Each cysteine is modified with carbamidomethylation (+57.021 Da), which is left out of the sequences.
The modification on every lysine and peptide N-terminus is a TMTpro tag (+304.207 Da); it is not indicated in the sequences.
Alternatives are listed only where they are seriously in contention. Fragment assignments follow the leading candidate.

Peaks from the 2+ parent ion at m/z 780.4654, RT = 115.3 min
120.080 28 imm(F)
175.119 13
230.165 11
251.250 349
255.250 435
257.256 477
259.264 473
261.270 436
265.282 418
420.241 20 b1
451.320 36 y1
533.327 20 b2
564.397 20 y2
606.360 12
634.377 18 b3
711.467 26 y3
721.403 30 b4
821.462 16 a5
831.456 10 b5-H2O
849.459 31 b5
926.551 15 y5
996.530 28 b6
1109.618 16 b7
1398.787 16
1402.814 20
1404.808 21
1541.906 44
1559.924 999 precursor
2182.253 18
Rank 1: DLTSQFLK - 0.90
Modifications: only the fixed ones
Calculated mass: 1558.9216 Da
Share of listed intensity explained: 32%
Precursor neutral mass: 1558.916 Da

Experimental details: In terms of species, the sample is from Cricetulus griseus. Recorded for this sample: run type: fraction series; strain: CHO-K1 GS; material: cells; extract: tryptic peptides, high pH reversed-phase fraction; fraction: fraction 3. The proteins were cleaved with trypsin. Spectra from timsTOF Pro.